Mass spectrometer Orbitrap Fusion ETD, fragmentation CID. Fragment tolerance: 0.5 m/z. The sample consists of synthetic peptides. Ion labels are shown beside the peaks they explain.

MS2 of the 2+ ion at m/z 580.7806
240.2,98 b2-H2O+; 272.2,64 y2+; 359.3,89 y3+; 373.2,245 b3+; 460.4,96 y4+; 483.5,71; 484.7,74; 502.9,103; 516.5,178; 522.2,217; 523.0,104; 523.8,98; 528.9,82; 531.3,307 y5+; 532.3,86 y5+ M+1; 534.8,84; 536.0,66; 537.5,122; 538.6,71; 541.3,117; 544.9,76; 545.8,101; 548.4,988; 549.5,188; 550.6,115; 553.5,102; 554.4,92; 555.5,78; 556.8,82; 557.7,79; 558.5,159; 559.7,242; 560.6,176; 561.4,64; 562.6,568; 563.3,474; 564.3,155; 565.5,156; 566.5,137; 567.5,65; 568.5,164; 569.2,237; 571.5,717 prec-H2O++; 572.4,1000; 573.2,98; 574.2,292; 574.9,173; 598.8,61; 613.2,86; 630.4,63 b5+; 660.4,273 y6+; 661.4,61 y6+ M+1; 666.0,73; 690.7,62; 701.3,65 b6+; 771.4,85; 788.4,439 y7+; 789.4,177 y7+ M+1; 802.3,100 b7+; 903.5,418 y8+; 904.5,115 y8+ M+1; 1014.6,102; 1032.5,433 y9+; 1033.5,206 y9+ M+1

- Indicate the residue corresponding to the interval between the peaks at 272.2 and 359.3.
  The peaks are 87.1 apart, matching serine (S) with residue mass 87.0.

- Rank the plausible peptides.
  KEDQEATSPR [99%]

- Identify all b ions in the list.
  b3, b5, b6 and b7.